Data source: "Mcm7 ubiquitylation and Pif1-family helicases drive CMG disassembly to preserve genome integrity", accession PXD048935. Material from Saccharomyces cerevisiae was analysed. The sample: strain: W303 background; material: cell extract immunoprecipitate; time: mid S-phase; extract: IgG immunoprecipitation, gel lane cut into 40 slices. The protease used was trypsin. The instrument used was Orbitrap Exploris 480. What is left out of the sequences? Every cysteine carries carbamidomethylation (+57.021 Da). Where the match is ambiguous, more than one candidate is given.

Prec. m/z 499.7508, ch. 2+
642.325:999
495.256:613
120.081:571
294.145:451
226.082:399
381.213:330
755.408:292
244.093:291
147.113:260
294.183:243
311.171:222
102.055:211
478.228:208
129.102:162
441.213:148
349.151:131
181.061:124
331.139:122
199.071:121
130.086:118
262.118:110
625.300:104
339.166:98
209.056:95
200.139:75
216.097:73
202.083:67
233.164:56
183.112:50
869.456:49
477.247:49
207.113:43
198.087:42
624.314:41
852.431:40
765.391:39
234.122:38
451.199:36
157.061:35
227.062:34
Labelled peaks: 147.113 y1 | 294.183 y2 | 381.213 y3 | 495.256 y4 | 642.325 y5 | 755.408 y6 | 869.456 y7 | 244.093 b2 | 129.102 y1-H2O | 130.086 y1-NH3 | 477.247 y4-H2O | 478.228 y4-NH3 | 624.314 y5-H2O | 625.300 y5-NH3 | 852.431 y7-NH3 | 226.082 b2-H2O | 339.166 b3-H2O | 102.055 a1 | 216.097 a2 | 202.083 internal NS | 234.122 internal FN-CO | 262.118 internal FN | 331.139 internal FNS-H2O | 349.151 internal FNS | 120.081 Imm-F
Candidate sequences:
1. ENIFNSFK: confident
Cleavages seen: 7 of 7
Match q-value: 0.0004
Organism: Saccharomyces cerevisiae
Observed mass: 997.487 Da